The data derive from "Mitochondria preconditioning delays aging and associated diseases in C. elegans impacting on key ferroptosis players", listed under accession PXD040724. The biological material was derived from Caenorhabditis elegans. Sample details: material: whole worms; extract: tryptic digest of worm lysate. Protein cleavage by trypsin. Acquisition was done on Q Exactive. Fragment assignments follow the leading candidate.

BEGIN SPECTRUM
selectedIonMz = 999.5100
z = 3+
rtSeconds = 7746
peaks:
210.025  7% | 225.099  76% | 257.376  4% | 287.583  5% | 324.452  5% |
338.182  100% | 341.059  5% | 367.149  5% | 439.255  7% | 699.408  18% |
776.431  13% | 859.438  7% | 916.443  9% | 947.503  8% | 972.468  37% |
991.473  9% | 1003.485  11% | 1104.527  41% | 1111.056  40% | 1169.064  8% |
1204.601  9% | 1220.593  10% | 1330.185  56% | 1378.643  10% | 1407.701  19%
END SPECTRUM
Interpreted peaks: 699.41 (y7) | 859.44 (y8 +C[Carbamidomethyl]) | 916.44 (y9 +G) | 1003.49 (y10 +S) | 1104.53 (y11 +T) | 1407.70 (y14 +GFV) | 1111.06 (y21²⁺) | 1330.19 (y25²⁺) | 225.10 (b2 +SH) | 338.18 (b3 +L) | 776.43 (b7) | 439.26 (internal PLID)
Peptide candidates:
1. SHLPLIDPLDKC[Carbamidomethyl]SIGFVTSGC[Carbamidomethyl]PSPTLGK - 90%
Modifications: carbamidomethylation on C12 and carbamidomethylation on C21 | Monoisotopic mass: 2995.5147 Da | Precursor mass error: -2.2 ppm | Intensity explained: 77% | Cleavages seen: 9 of 27 | Protein match: Aminomethyltransferase (gcst-1, Q22968) | Protein positions: 330-357 | Protein's organism: Caenorhabditis elegans | Order not shown by the fragments: S1-H2, P4-D7, P8-I14, G15-V17, P22-K28